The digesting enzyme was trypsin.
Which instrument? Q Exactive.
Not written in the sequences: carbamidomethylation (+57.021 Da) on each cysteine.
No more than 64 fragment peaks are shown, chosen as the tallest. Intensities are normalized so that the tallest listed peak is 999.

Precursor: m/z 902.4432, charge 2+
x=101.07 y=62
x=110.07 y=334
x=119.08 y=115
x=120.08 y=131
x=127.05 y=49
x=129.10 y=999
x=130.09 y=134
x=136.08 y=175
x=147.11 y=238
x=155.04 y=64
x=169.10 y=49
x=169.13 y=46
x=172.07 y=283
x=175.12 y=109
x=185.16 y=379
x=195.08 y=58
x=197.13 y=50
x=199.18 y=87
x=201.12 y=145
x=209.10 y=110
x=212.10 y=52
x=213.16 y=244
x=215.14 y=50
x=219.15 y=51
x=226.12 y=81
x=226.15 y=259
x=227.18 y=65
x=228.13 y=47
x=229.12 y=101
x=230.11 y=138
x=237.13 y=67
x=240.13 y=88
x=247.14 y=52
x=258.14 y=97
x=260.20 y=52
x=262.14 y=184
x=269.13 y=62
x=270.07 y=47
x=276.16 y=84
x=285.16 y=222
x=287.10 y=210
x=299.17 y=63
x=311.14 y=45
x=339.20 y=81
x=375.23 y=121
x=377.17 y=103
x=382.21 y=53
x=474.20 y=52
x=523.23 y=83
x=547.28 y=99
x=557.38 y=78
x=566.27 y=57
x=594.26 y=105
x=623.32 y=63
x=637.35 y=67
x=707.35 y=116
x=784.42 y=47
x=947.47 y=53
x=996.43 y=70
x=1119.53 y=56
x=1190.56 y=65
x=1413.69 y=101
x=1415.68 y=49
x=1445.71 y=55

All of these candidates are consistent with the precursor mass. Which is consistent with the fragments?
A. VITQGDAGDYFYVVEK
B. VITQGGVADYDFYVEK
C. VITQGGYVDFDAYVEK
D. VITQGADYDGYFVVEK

Final answer: A, VITQGDAGDYFYVVEK.

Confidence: very high
Peaks accounted for:
| m/z | ion |
|---|---|
| 129.10 | y1-H2O |
| 185.16 | a2 |
| 213.16 | b2 |
| 147.11 | y1 |
| 136.08 | Y immonium |
| 130.09 | y1-NH3 |
| 120.08 | F immonium |
| 375.23 | y3 |
| 258.14 | y2-H2O |
| 276.16 | y2 |
| 637.35 | y5 |
| 1190.56 | y10 |
| 1119.53 | y9 |
| 947.47 | y7 |
| 474.20 | internal YFY |
| 784.42 | y6 |